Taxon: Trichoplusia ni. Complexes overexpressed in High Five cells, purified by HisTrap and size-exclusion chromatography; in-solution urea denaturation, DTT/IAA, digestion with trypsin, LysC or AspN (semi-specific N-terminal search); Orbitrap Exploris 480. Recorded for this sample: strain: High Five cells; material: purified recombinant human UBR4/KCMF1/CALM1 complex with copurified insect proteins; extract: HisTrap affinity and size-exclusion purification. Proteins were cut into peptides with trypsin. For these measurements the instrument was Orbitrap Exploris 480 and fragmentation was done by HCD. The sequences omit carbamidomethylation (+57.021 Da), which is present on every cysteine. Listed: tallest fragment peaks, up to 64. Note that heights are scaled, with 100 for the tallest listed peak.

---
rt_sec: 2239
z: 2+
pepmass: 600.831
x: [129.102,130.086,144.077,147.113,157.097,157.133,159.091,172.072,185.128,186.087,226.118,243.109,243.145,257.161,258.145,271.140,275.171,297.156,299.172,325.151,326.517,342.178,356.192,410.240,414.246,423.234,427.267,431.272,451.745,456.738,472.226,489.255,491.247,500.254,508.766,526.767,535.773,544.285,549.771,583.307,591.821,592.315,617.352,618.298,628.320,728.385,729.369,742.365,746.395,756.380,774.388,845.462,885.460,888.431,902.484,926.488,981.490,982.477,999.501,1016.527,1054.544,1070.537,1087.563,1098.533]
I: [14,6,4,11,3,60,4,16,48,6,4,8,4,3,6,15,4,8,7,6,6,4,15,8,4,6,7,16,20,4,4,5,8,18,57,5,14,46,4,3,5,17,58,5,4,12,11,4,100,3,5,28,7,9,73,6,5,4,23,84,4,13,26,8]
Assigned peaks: 746.395 (y5) | 1016.527 (y8) | 902.484 (y7) | 157.133 (a2) | 617.352 (y4) | 508.766 (y8 2+) | 185.128 (b2) | 544.285 (y9 2+) | 845.462 (y6) | 1087.563 (y9) | 999.501 (y8-NH3) | 451.745 (y7 2+) | 500.254 (y8-NH3 2+) | 592.315 (p-NH3 2+) | 172.072 (internal-NG) | 431.272 (y3) | 271.140 (internal-NGV) | 356.192 (b4) | 535.773 (y9-NH3 2+) | 129.102 (y1-H2O) | 1070.537 (y9-NH3) | 728.385 (y5-H2O) | 729.369 (y5-NH3) | 147.113 (y1) | 243.109 (internal-ANG) | 299.172 (b3) | 885.460 (y7-NH3) | 423.234 (y6 2+) | 186.087 (internal-AN) | 258.145 (y2-NH3) | 130.086 (y1-NH3) | 926.488 (b8) | 591.821 (p-H2O 2+) | 1054.544 (b9) | 342.178 (internal-ANGV) | 159.091 (immonium W) | 275.171 (y2) | 144.077 (internal-NG-CO) | 414.246 (y3-NH3) | 257.161 (y2-H2O) | 157.097 (internal-GV)
Call: LANGVEWRQK (very likely, 90%)
Monoisotopic mass: 1199.6411 Da; Backbone bonds with an ion: 9 of 9; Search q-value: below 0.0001; Protein match: Eukaryotic translation initiation factor 3 subunit D (LOC113492047, A0A7E5VA16); Observed mass: 1199.647 Da; Residues whose order the peaks leave open: none